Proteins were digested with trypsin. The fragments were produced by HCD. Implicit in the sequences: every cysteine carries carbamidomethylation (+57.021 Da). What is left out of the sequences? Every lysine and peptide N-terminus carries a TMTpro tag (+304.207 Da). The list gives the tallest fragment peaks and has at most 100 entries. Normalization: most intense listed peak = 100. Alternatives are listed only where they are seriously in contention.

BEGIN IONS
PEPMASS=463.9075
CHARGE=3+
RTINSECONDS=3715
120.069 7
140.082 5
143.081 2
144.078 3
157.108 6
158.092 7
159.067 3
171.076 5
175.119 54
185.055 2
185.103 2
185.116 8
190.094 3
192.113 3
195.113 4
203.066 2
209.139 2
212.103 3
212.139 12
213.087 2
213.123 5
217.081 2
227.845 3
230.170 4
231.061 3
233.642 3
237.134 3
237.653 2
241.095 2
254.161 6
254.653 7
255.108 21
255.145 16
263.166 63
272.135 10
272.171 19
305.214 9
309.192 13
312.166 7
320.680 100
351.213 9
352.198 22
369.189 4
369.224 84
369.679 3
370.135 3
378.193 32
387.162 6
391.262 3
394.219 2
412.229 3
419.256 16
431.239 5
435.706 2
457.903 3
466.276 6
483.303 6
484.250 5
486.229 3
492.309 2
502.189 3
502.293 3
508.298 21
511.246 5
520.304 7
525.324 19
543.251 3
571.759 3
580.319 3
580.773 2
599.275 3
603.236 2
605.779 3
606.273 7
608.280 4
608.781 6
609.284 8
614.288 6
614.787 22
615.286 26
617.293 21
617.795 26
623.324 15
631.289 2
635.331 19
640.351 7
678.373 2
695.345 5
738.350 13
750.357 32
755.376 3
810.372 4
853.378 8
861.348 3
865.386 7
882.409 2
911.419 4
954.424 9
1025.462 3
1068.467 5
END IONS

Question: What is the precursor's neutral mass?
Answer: The neutral mass is 1388.701 Da, from (m/z − 1.00728) × 3.

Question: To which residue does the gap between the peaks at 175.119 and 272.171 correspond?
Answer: Gap: 97.052 | Match: proline (P) | Residue mass: 97.053

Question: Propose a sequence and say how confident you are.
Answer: NTDDDRPPR
Chance of being right: 0.99

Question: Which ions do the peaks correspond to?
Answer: {"y5++": 320.68, "y3": 369.22, "y4++": 263.17, "y1": 175.12, "y6++": 378.19, "b4": 750.36, "y3-NH3": 352.20, "y4-NH3": 508.30, "b3": 635.33, "y4": 525.32, "y2": 272.17, "y2-NH3": 255.15, "b1": 419.26, "y5-NH3": 623.32, "y6-NH3": 738.35, "DR internal": 272.14, "y3-H2O": 351.21, "y8-NH3": 954.42, "whole tag": 305.21, "y7-NH3": 853.38, "y3++": 185.12, "b2": 520.30, "y1-NH3": 158.09, "b5": 865.39, "y5-NH3++": 312.17, "y5": 640.35, "y4-NH3++": 254.65, "DDR internal": 387.16, "y1-H2O": 157.11, "y2-H2O": 254.16, "b6++": 511.25, "y6-H2O++": 369.19, "PP internal": 195.11, "a1": 391.26, "DD internal": 231.06, "b2-H2O": 502.29, "y6-NH3++": 369.68, "y8++": 486.23, "p-H2O+++": 457.90, "DDDR internal": 502.19, "y6": 755.38, "DD-CO internal": 203.07, "TD internal": 217.08, "y7++": 435.71, "a2": 492.31}

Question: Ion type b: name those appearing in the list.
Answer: b1, b2, b3, b4, b5 and b6.

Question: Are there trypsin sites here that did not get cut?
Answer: No missed sites.

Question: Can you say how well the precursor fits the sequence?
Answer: The m/z should be 463.9062 in theory, so the error is +2.7 ppm.